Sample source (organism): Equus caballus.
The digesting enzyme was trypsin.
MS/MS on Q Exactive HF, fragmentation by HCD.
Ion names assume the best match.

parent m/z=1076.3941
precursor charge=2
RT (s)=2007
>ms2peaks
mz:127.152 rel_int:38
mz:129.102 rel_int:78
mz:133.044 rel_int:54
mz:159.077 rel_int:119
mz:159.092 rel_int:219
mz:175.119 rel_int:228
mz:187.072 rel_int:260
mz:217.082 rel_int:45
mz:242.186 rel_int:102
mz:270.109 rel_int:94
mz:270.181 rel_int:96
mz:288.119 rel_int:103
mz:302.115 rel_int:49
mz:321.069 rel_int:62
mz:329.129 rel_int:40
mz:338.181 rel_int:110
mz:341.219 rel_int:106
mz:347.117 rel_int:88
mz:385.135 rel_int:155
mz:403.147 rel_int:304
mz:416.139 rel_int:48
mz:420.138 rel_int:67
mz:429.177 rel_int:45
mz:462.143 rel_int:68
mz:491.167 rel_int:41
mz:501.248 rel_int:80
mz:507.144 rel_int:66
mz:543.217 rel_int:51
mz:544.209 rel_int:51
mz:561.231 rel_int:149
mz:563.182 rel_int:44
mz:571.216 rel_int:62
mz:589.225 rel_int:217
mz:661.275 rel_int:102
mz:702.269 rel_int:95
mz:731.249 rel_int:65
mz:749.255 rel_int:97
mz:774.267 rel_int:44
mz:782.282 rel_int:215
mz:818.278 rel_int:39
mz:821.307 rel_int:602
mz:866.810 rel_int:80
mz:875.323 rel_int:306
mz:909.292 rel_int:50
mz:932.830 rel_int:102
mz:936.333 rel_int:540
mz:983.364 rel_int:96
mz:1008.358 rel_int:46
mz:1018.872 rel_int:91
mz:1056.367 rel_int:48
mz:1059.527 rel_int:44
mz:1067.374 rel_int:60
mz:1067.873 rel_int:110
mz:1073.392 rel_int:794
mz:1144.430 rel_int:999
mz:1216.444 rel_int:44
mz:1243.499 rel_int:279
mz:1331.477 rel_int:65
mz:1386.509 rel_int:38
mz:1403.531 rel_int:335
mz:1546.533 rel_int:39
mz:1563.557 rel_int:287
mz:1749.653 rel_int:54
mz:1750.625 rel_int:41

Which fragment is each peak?
| m/z | ion |
|---|---|
| 175.119 | y1 +R |
| 338.181 | y2 +Y |
| 501.248 | y3 +Y |
| 661.275 | y4 +C[Carbamidomethyl] |
| 821.307 | y5 +C[Carbamidomethyl] |
| 936.333 | y6 +D |
| 1073.392 | y7 +H |
| 1144.430 | y8 +A |
| 1243.499 | y9 +V |
| 1403.531 | y10 +C[Carbamidomethyl] |
| 702.269 | y10^2 |
| 1563.557 | y11 +C[Carbamidomethyl] |
| 782.282 | y11^2 |
| 1749.653 | y12 +W |
| 875.323 | y12^2 |
| 932.830 | y13^2 +D |
| 983.364 | y14^2 +T |
| 1018.872 | y15^2 +A |
| 187.072 | b2 +DA |
| 288.119 | b3 +T |
| 403.147 | b4 +D |
| 589.225 | b5 +W |
| 749.255 | b6 +C[Carbamidomethyl] |
| 909.292 | b7 +C[Carbamidomethyl] |
| 1008.358 | b8 +V |
| 1216.444 | b10 +AH |
| 1331.477 | b11 +D |
| 1056.367 | y7-NH3 |
| 1386.509 | y10-NH3 |
| 1546.533 | y11-NH3 |
| 866.810 | y12-NH3^2 |
| 270.109 | b3-H2O |
| 385.135 | b4-H2O |
| 571.216 | b5-H2O |
| 731.249 | b6-H2O |
| 159.077 | a2 |
| 561.231 | a5 |
| 1067.873 | parent-NH3^2 |
| 217.082 | internal TD |
| 302.115 | internal DW |
| 321.069 | internal C[Carbamidomethyl]C[Carbamidomethyl] |
| 347.117 | internal WC[Carbamidomethyl] |
| 420.138 | internal C[Carbamidomethyl]C[Carbamidomethyl]V |
| 462.143 | internal DWC[Carbamidomethyl] |
| 507.144 | internal WC[Carbamidomethyl]C[Carbamidomethyl] |
| 133.044 | immonium C(cam) |
| 159.092 | immonium W |

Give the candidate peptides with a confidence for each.
DATDWC[Carbamidomethyl]C[Carbamidomethyl]VAHDC[Carbamidomethyl]C[Carbamidomethyl]YYR, 99%

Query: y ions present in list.
y1, y2, y3, y4, y5, y6, y7, y8, y9, y10, y11, y12, y13, y14 and y15.

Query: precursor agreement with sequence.
Computed m/z 1076.3924, giving +1.6 ppm error.